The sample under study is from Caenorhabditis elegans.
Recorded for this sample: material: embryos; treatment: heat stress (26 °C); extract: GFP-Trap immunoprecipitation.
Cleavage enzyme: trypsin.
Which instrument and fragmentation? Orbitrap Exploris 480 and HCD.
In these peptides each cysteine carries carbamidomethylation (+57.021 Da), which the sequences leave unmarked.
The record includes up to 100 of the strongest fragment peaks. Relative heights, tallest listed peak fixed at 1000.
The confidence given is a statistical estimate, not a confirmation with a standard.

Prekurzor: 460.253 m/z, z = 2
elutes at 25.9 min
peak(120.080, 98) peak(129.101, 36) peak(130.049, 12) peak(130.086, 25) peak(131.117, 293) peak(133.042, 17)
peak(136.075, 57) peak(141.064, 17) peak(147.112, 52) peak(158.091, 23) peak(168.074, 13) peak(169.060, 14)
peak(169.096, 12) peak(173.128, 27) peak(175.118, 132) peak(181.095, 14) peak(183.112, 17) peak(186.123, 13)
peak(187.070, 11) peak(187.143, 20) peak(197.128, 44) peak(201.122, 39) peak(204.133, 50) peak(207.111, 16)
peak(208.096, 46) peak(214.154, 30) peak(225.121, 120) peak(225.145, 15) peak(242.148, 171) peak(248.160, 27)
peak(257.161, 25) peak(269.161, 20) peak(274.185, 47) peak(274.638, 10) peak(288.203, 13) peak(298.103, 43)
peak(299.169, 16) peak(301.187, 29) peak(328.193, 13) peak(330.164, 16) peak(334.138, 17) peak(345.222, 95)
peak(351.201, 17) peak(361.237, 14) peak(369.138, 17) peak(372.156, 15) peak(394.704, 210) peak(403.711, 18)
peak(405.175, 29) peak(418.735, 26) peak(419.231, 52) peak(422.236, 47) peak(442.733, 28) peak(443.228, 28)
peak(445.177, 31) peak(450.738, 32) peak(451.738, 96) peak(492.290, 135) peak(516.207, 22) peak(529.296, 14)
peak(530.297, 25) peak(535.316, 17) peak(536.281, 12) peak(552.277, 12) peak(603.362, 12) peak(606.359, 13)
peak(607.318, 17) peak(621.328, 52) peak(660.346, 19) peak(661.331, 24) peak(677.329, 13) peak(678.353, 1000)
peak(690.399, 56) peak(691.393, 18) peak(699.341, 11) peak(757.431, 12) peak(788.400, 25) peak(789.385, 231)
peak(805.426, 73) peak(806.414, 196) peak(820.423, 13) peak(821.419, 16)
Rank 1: LQGEFAVR
Confidence: 0.99
Modifications: none
Bonds covered: 7 of 7
Species: Caenorhabditis elegans
Order not fixed by the main ion series: none
Matched peaks:
  120.080 imm. F
  158.091 y1-NH3
  169.060 internal GE-H2O
  175.118 y1
  187.070 internal GE
  214.154 a2
  225.121 b2-NH3
  242.148 b2
  257.161 y2-NH3
  274.185 y2
  299.169 b3
  328.193 y3-NH3
  334.138 internal GEF
  345.222 y3
  394.704 y7-H2O^2
  403.711 y7^2
  405.175 internal GEFA
  451.738 p-NH3^2
  492.290 y4
  621.328 y5
  660.346 y6-H2O
  661.331 y6-NH3
  678.353 y6
  788.400 y7-H2O
  789.385 y7-NH3
  806.414 y7